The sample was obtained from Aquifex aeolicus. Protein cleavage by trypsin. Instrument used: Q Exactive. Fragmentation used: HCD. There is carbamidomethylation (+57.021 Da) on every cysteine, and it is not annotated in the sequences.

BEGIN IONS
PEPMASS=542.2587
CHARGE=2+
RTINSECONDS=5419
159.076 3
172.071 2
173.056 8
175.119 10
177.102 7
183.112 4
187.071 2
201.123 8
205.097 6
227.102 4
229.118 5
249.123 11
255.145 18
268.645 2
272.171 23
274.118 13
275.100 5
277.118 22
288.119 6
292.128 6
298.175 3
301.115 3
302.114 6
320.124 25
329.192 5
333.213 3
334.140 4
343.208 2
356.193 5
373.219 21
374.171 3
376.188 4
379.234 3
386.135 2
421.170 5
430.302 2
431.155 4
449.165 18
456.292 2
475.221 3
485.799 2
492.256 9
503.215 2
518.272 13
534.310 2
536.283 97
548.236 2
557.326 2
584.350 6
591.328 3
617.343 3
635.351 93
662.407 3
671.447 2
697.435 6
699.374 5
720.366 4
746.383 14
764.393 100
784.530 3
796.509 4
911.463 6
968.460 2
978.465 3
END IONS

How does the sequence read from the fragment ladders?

A neutral mass of 1082.503 Da follows from the precursor at m/z 542.2587 with charge 2+.

y series, read from the C-terminus, starting from water plus a proton (19.018):
y1 175.119: +156.101 = R
y2 272.171: +97.052 = P
y3 373.219: +101.048 = T
y4 536.283: +163.064 = Y
y5 635.351: +99.068 = V
y6 764.393: +129.042 = E
y7 911.463: +147.070 = F
What remains between the final y ion and the whole peptide (MH+)? 172.05 = a gap that could be D + G

We read the b series from the N-terminus, starting from a proton (1.007):
b2 173.056: +172.049 = a gap that could be D + G
b3 320.124: +147.068 = F
b4 449.165: +129.041 = E
b5 548.236: +99.071 = V

Sequence with mass gaps: <172.049>FEVYTPR.

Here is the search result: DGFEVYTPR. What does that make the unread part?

172.049: DG, 172.048 by calculation
Total: 1082.503 Da calculated, 1082.503 Da from the precursor.

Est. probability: 0.99
Identified fragments: 173.056 is b2, 175.119 is y1, 177.102 is internal GF-28, 201.123 is internal EV-28, 205.097 is internal GF, 229.118 is internal EV, 249.123 is internal FE-28, 255.145 is y2-17, 268.645 is y4^2, 272.171 is y2, 277.118 is internal FE, 292.128 is a3, 302.114 is b3-18, 320.124 is b3, 334.140 is internal GFE, 356.193 is y3-17, 373.219 is y3, 376.188 is internal FEV, 421.170 is a4, 431.155 is b4-18, 449.165 is b4, 518.272 is y4-18, 536.283 is y4, 548.236 is b5, 617.343 is y5-18, 635.351 is y5, 746.383 is y6-18, 764.393 is y6, 911.463 is y7